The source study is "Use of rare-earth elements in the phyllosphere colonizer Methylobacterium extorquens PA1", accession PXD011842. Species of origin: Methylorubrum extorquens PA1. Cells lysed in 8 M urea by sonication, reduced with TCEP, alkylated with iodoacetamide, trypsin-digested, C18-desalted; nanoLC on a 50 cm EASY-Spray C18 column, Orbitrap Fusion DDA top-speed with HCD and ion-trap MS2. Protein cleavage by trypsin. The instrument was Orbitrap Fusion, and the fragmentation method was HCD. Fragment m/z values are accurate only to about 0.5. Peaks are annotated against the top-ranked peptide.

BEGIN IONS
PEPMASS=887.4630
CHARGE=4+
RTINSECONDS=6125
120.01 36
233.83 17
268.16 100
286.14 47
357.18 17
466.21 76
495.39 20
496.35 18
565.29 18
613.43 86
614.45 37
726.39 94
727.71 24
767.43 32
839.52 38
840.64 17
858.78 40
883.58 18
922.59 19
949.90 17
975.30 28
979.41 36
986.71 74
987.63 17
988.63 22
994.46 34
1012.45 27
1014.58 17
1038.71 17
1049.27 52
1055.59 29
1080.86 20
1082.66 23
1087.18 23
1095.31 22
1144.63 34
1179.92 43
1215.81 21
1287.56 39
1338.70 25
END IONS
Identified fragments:
- immonium F, 120.01
- y4 2+, 233.83
- b3-H2O, 268.16
- b3, 286.14
- a4, 357.18
- y4, 466.21
- b6-H2O, 495.39
- y5, 613.43
- y6, 726.39
- y7, 839.52
- y7 isotope, 840.64
- y24 3+, 858.78
- y27 3+, 949.90
- y8, 986.71
- y8 isotope, 987.63
- y17 2+, 994.46
- y29 3+, 1012.45
- y21 2+, 1179.92
- y24 2+, 1287.56
Interpretation: ATIVGATSGDTGSAAVEAFKGLDQVDVFILFPHGR, 0.90
Chemical formula: C159H248N42O50; Calculated monoisotopic mass: 3545.8154 Da; Cleavages seen: 11 of 34; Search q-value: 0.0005